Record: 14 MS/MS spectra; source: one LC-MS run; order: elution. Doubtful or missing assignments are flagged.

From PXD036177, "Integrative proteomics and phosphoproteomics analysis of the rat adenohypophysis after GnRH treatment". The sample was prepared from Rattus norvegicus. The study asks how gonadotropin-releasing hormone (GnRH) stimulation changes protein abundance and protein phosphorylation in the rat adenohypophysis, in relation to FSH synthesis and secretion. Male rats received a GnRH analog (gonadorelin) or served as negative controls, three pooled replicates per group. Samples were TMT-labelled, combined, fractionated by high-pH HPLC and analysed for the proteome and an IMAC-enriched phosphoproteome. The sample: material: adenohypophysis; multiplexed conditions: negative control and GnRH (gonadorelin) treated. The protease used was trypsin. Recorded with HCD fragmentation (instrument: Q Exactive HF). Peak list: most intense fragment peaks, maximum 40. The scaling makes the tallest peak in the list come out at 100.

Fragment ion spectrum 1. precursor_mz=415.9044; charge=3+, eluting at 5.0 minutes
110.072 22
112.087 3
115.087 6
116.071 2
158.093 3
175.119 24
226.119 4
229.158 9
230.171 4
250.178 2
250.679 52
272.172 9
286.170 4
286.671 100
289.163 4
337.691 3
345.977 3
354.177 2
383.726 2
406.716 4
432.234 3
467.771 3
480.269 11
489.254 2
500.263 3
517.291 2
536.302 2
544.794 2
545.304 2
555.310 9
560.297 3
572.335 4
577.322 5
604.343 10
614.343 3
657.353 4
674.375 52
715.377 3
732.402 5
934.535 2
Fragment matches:
m/z 175.119: y1 +R
m/z 480.269: y4 +PAH
m/z 577.322: y5 +P
m/z 289.163: y5^2
m/z 674.375: y6 +P
m/z 337.691: y6^2
m/z 229.158: b2^2 +[+229.1629]-AR
m/z 572.335: b3 +D
m/z 286.671: b3^2
m/z 383.726: b5^2 +PP
m/z 934.535: b7 +PA
m/z 467.771: b7^2
m/z 536.302: b8^2 +H
m/z 158.093: y1-NH3
m/z 560.297: y5-NH3
m/z 657.353: y6-NH3
m/z 555.310: b3-NH3
m/z 500.263: internal PPPAH
m/z 110.072: immonium H
m/z 112.087: immonium R-NH3
m/z 230.171: whole tag
Proposed sequence: [+229.1629]-ARDPPPAHR
Match probability: 0.99
Formula: C51[13C]4H89N18[15N]O14
Protein: Mitochondrial carrier homolog 1 (Mtch1, B0BN30)
Order taken from the database: A1-R2, P6-A7

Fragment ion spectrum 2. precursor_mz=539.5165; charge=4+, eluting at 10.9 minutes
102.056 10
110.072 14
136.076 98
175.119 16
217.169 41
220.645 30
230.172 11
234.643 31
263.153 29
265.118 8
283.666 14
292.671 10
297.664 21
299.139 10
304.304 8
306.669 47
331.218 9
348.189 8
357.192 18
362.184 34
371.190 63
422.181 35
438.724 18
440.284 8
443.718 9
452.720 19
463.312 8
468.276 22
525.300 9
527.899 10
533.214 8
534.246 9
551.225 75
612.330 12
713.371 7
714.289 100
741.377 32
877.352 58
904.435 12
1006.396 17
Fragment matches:
m/z 463.312: y2 +SK[+229.1629]
m/z 110.072: immonium H
m/z 136.076: immonium Y
m/z 230.172: whole tag
Proposed sequence: [+229.1629]-YTQSYSNC[+57.0215]HGQHSK[+229.1629]
Match probability: 0.60
Runners-up: something unlisted [0.40]
Another precursor seems to contribute: [+229.1629]-THGSEYYEC[+57.0215]SR [z=3] - y1 175.119, y3 422.181, b2 468.276, b3 525.300, y4 551.225, b4 612.330, y5 714.289, b5 741.377, y6 877.352, b6 904.435, y7 1006.396

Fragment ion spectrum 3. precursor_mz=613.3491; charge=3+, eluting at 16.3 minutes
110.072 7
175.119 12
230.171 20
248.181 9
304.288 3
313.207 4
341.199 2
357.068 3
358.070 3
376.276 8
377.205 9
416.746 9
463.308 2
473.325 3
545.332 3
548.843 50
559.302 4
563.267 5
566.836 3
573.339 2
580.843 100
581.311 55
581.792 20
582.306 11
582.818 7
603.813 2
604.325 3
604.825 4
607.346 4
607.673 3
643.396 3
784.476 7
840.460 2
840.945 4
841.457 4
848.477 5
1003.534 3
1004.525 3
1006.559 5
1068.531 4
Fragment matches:
m/z 376.276: y1 +K[+229.1629]
m/z 416.746: y5^2
m/z 341.199: b5^2
m/z 1006.559: b8 +LPD
m/z 559.302: b9-H2O^2
m/z 607.346: precursor-H2O^3
m/z 607.673: precursor-NH3^3
m/z 110.072: immonium H
m/z 230.171: whole tag
Proposed sequence: [+229.1629]-SGHLGLPDEGNRK[+229.1629]
Match probability: 0.90
Formula: C73[13C]8H134N22[15N]2O24
Order taken from the database: S1-G5, L6-D8, E9-R12

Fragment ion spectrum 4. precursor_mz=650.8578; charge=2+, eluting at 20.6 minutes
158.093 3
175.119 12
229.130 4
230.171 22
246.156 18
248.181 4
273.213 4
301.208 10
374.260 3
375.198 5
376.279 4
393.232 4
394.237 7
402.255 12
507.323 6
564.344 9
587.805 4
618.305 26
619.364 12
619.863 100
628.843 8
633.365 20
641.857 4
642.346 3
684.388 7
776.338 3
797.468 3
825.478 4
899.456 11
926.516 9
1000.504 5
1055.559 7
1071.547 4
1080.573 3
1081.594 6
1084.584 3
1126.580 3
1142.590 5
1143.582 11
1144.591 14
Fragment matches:
m/z 175.119: y1 +R
m/z 246.156: y2 +A
m/z 375.198: y3 +E
m/z 899.456: y8
m/z 1000.504: y9 +T
m/z 301.208: b1 +[+229.1629]-A
m/z 402.255: b2 +T
m/z 684.388: b5 +PAN
m/z 797.468: b6 +L
m/z 926.516: b7 +E
m/z 1055.559: b8 +E
m/z 1126.580: b9 +A
m/z 158.093: y1-NH3
m/z 229.130: y2-NH3
m/z 273.213: a1
m/z 374.260: a2
m/z 641.857: precursor-H2O^2
m/z 642.346: precursor-NH3^2
m/z 230.171: whole tag
Proposed sequence: [+229.1629]-ATPANLEEAR
Match probability: 0.99
Formula: C52[13C]4H94N15[15N]O19
Protein: Inter-alpha-trypsin inhibitor heavy chain H3 (Itih3, Q63416)
Order taken from the database: P3-N5

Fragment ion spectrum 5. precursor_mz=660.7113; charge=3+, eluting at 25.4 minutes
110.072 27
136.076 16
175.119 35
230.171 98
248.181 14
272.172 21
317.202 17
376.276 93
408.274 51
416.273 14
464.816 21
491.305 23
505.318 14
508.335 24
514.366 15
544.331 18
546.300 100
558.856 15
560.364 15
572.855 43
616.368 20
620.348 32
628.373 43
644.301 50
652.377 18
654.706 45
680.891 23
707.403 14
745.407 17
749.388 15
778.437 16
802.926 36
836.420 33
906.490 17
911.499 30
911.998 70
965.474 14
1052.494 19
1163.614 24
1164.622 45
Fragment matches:
m/z 376.276: y1 +K[+229.1629]
m/z 491.305: y2 +D
m/z 620.348: y3 +E
m/z 749.388: y4 +E
m/z 836.420: y5 +S
m/z 965.474: y6 +E
m/z 1052.494: y7 +S
m/z 408.274: b3^2 +[+229.1629]-K[+229.1629]VE
m/z 464.816: b4^2 +L
m/z 508.335: b5^2 +S
m/z 572.855: b6^2 +E
m/z 616.368: b7^2 +S
m/z 680.891: b8^2 +E
m/z 745.407: b9^2 +E
m/z 802.926: b10^2 +D
m/z 654.706: precursor-H2O^3
m/z 230.171: whole tag
Proposed sequence: [+229.1629]-K[+229.1629]VELSESEEDK[+229.1629]
Match probability: 0.99
Formula: C77[13C]12H149N16[15N]3O30
Order taken from the database: K1-E3

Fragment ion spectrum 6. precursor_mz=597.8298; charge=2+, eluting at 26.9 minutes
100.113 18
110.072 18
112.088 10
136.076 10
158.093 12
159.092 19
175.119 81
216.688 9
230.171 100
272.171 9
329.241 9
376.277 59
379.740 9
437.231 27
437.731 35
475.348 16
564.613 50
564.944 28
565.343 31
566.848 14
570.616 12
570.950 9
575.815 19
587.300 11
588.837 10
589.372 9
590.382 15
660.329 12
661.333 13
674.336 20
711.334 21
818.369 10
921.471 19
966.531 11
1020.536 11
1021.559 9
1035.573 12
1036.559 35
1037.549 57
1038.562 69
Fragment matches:
m/z 175.119: y1 +R
m/z 711.334: b4
m/z 921.471: b6 +PL
m/z 1020.536: b7 +V
m/z 158.093: y1-NH3
m/z 112.088: immonium R-NH3
m/z 136.076: immonium Y
m/z 230.171: whole tag
Proposed sequence: [+229.1629]-GYC[+57.0215]TPLVR
Match probability: 0.90
Formula: C50[13C]4H88N13[15N]O14S
Protein: Inositol hexakisphosphate and diphosphoinositol-pentakisphosphate kinase (Ppip5k2, A0ABK0LQY2)
Order taken from the database: G1-T4, P5-L6

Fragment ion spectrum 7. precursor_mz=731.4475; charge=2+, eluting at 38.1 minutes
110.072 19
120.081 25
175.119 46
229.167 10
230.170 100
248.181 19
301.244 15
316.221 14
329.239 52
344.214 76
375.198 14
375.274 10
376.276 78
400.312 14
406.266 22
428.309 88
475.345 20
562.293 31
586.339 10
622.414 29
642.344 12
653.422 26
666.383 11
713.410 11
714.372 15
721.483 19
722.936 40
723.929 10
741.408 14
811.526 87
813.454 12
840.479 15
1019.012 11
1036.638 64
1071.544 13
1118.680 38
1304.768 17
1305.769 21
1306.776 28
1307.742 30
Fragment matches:
m/z 376.276: y1 +K[+229.1629]
m/z 475.345: y2 +V
m/z 622.414: y3 +F
m/z 721.483: y4 +V
m/z 1118.680: y8
m/z 344.214: b1 +[+229.1629]-N
m/z 642.344: b4 +PNS
m/z 741.408: b5 +V
m/z 840.479: b6 +V
m/z 316.221: a1
m/z 722.936: precursor-NH3^2
m/z 120.081: immonium F
m/z 230.170: whole tag
Proposed sequence: [+229.1629]-NPNSVVFVK[+229.1629]
Match probability: 0.99
Formula: C62[13C]8H114N14[15N]2O17
Protein: TOX high mobility group box family member 4 (Tox4, A6KEH2)
Order taken from the database: P2-S4

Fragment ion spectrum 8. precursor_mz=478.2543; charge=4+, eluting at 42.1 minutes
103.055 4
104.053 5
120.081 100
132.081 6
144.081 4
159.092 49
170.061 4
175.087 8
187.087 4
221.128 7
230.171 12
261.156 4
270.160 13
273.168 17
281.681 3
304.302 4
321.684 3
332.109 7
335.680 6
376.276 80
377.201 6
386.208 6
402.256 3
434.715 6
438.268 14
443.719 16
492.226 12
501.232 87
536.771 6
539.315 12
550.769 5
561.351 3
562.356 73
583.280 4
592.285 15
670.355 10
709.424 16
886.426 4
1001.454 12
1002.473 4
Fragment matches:
m/z 376.276: y1 +K[+229.1629]
m/z 562.356: y2 +W
m/z 281.681: y2^2
m/z 709.424: y3 +F
m/z 438.268: b2 +[+229.1629]-AH
m/z 539.315: b3 +T
m/z 270.160: b3^2
m/z 670.355: b4 +M
m/z 335.680: b4^2
m/z 386.208: b5^2 +T
m/z 886.426: b6 +D
m/z 443.719: b6^2
m/z 1001.454: b7 +D
m/z 501.232: b7^2
m/z 550.769: b8^2 +V
m/z 273.168: y2-NH3^2
m/z 261.156: b3-H2O^2
m/z 377.201: b5-H2O^2
m/z 434.715: b6-H2O^2
m/z 492.226: b7-H2O^2
m/z 592.285: b9-H2O^2
m/z 332.109: internal TDD
m/z 104.053: immonium M
m/z 120.081: immonium F
m/z 159.092: immonium W
m/z 230.171: whole tag
Proposed sequence: [+229.1629]-AHTMTDDVTFWK[+229.1629]
Match probability: 0.99
Formula: C81[13C]8H134N18[15N]2O24S
Protein: Clathrin heavy chain 1 (Cltc, P11442)
Order taken from the database: A1-H2

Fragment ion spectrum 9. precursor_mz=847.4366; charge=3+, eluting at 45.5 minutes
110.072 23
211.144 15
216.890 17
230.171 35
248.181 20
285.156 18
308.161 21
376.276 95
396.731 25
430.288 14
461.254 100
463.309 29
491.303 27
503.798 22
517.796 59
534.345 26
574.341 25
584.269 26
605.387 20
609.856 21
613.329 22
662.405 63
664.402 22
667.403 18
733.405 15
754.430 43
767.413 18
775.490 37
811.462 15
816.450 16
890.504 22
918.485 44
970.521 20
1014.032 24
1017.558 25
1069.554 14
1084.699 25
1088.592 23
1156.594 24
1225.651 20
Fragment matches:
m/z 430.288: b2 +[+229.1629]-SL
m/z 664.402: b4 +PH
m/z 396.731: b5^2 +Q
m/z 461.254: b6^2 +E
m/z 517.796: b7^2 +I
m/z 574.341: b8^2 +L
m/z 609.856: b9^2 +A
m/z 767.413: b12^2 +ADE
m/z 1017.558: b7-NH3
m/z 110.072: immonium H
m/z 230.171: whole tag
Proposed sequence: [+229.1629]-SLPHQEILAADEVLQESEM[+15.9949]R
Match probability: 0.90
Formula: C105[13C]4H179N28[15N]O38S
Order taken from the database: S1-L2, P3-H4, A10-E12, V13-R20

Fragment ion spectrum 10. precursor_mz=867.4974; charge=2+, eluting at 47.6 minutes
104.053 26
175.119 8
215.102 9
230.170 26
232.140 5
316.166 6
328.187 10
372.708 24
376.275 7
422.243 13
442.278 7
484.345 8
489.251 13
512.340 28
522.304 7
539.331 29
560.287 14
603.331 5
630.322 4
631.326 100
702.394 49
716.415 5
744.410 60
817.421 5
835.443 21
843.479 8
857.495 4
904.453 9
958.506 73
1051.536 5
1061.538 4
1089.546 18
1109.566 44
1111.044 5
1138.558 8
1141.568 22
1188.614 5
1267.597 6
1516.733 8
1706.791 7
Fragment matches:
m/z 376.275: y1 +K[+229.1629]
m/z 744.410: b5
m/z 857.495: b6 +I
m/z 522.304: y7-H2O^2
m/z 716.415: a5
m/z 230.170: whole tag
Proposed sequence: [+229.1629]-SLENAIEWSVK[+229.1629]
Match probability: 0.90
Formula: C73[13C]8H130N16[15N]2O23
Protein: Protein phosphatase methylesterase 1 (Ppme1, Q4FZT2)
Order taken from the database: S1-A5, E7-V10
Another precursor seems to contribute: [+229.1629]-SGDAAIVDM[+15.9949]VPGK[+229.1629]PMC[+57.0215]VESFSDYPPLGR [z=4] - y1 175.119, y2 232.140, y4 442.278, b3 489.251, y5 539.331, b4 560.287, b5 631.326, y6 702.394, y7 817.421, b7 843.479, y8 904.453, b8 958.506, y10 1138.558, y11 1267.597

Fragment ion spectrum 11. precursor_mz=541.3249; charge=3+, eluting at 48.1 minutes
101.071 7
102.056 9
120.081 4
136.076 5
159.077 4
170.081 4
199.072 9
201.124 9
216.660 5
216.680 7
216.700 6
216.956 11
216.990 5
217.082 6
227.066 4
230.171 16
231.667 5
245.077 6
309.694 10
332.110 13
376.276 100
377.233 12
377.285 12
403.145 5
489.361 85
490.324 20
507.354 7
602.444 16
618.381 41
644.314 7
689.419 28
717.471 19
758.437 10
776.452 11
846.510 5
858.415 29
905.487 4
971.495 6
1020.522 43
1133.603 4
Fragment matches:
m/z 376.276: y1 +K[+229.1629]
m/z 489.361: y2 +L
m/z 602.444: y3 +L
m/z 717.471: y4 +D
m/z 846.510: y5 +E
m/z 490.324: b2 +[+229.1629]-FI
m/z 618.381: b3 +Q
m/z 689.419: b4 +A
m/z 776.452: b5 +S
m/z 905.487: b6 +E
m/z 1020.522: b7 +D
m/z 1133.603: b8 +L
m/z 758.437: b5-H2O
m/z 159.077: internal AS
m/z 199.072: internal SE-H2O
m/z 217.082: internal SE
m/z 227.066: internal ED-H2O
m/z 245.077: internal ED
m/z 332.110: internal SED
m/z 403.145: internal ASED
m/z 101.071: immonium Q
m/z 102.056: immonium E
m/z 120.081: immonium F
m/z 230.171: whole tag
Proposed sequence: [+229.1629]-FIQASEDLLK[+229.1629]
Match probability: 0.99
Formula: C69[13C]8H126N14[15N]2O21
Protein: Nucleoside diphosphate kinase A (Nme1, Q05982)
Order taken from the database: F1-I2

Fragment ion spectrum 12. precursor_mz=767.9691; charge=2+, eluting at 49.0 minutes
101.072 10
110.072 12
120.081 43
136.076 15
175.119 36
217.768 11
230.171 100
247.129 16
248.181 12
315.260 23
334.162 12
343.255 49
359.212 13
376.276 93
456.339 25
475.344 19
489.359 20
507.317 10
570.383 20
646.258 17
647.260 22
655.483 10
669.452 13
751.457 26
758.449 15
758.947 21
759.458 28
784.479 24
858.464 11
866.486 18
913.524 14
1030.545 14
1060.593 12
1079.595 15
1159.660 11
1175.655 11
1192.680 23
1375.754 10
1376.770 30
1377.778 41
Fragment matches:
m/z 376.276: y1 +K[+229.1629]
m/z 475.344: y2 +V
m/z 751.457: y4 +EF
m/z 866.486: y5 +D
m/z 1079.595: y7 +NV
m/z 1192.680: y8 +L
m/z 343.255: b1 +[+229.1629]-I
m/z 456.339: b2 +L
m/z 570.383: b3 +N
m/z 669.452: b4 +V
m/z 784.479: b5 +D
m/z 913.524: b6 +E
m/z 1060.593: b7 +F
m/z 1159.660: b8 +V
m/z 1175.655: y8-NH3
m/z 315.260: a1
m/z 759.458: precursor-NH3^2
m/z 120.081: immonium F
m/z 230.171: whole tag
Proposed sequence: [+229.1629]-ILNVDEFVK[+229.1629]
Match probability: 0.99
Formula: C66[13C]8H121N13[15N]2O19
Protein: Integrator complex subunit 7 (Ints7, A0ABK0LTG8)
Order taken from the database: none

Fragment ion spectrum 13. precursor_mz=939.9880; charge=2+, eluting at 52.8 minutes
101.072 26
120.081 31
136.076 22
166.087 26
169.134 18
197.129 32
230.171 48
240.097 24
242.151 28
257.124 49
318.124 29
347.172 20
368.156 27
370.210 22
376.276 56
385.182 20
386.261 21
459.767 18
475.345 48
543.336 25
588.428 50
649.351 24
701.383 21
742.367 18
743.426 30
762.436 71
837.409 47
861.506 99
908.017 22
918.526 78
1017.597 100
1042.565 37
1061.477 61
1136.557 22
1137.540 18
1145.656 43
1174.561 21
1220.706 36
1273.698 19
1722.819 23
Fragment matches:
m/z 837.409: y7
m/z 1136.557: y10 +ALD
m/z 386.261: b2 +[+229.1629]-GV
m/z 1042.565: b8
m/z 101.072: immonium Q
m/z 120.081: immonium F
m/z 230.171: whole tag
Proposed sequence: [+229.1629]-GVLEDALDAFC[+57.0215]QVGR
Match probability: 0.60
Runners-up: something unlisted [0.40]

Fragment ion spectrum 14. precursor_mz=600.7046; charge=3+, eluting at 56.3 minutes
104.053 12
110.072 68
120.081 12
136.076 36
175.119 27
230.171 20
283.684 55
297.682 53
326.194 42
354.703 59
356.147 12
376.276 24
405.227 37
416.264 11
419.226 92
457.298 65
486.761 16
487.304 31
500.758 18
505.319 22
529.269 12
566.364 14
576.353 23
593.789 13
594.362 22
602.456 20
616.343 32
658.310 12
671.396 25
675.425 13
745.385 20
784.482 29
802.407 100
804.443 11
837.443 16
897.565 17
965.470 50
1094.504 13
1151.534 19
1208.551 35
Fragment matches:
m/z 376.276: y1 +K[+229.1629]
m/z 505.319: y2 +E
m/z 576.353: y3 +A
m/z 675.425: y4 +V
m/z 671.396: b4
m/z 784.482: b5 +L
m/z 897.565: b6 +L
m/z 487.304: y2-H2O
m/z 230.171: whole tag
Proposed sequence: [+229.1629]-ELAQLLVEVAEK[+229.1629]
Match probability: 0.99
Formula: C76[13C]8H144N16[15N]2O24
Protein: Apolipoprotein N (Apon, A6KSB3)
Order taken from the database: E1-Q4, V7-E8
Another precursor seems to contribute: [+229.1629]-IGGHGGEYGEEALQR [z=3] - y1 175.119, y3 416.264, b3 457.298, b4 594.362, y5 616.343, y6 745.385, y7 802.407, b7 837.443, y8 965.470, y10 1151.534, y11 1208.551